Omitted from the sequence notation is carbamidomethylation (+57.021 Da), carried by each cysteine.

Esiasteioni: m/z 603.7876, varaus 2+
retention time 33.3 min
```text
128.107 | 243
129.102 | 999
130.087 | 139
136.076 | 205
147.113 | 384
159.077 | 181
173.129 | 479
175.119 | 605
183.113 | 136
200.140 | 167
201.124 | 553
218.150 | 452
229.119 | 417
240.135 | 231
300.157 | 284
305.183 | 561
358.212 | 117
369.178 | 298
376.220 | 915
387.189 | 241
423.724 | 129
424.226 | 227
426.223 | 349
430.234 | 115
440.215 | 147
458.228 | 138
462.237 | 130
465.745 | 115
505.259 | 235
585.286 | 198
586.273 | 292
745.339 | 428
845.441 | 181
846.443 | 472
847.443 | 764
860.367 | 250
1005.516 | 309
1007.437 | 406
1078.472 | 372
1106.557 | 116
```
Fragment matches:
- 175.119: y1 +R
- 426.223: y3 +HN
- 745.339: y6 +GFD
- 860.367: y7 +D
- 1007.437: y8 +F
- 1078.472: y9 +A
- 200.140: b2 +KA
- 462.237: b4 +FD
- 183.113: b2-17
Peptide call: KAFDGFDHNR
Confidence: almost certain
Other candidates: none in contention
Mods: none; Formula: C53H75N17O16; Backbone bonds with an ion: 6 of 9; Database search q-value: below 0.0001; Measured neutral mass: 1205.561 Da; Residues whose order the peaks leave open: G5-D7, H8-N9

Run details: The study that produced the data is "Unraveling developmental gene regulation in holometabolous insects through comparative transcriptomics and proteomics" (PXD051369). The specimen is from Bombyx mori. Sample conditions: material: whole animal; time: pupa, day 3 post-pupation; stage: pupa. Enzyme used for proteolysis: trypsin. The instrument was Orbitrap Exploris 480, and the fragmentation method was HCD.